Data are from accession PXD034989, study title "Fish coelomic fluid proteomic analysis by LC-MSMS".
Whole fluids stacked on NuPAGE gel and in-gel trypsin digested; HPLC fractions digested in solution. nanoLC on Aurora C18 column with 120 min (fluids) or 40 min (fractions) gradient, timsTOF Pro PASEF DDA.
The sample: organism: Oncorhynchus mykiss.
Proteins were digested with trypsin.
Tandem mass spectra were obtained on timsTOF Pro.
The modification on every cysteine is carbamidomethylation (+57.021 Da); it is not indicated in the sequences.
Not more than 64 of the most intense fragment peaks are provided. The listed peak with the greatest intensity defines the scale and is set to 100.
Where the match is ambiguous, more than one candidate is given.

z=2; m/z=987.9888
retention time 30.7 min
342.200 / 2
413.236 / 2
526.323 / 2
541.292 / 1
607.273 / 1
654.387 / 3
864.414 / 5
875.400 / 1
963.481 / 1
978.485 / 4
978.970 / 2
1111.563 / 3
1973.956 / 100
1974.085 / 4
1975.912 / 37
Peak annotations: 607.273 = y5; 864.414 = y8 +GTV; 963.481 = y9 +V; 342.200 = b3 +ILD; 413.236 = b4 +A; 526.323 = b5 +L; 654.387 = b6 +Q; 1111.563 = b10; 978.970 = precursor-H2O²⁺
Rank 1: ILDALQDNEVGTVM(ox)DPTK, probability 0.90
PTMs: oxidation on M14
Chemical formula: C83H139N21O32S
Calculated monoisotopic mass: 1973.9616 Da
Precursor mass error: +0.7 ppm
Explained intensity: 12%
Neutral mass: 1973.963 Da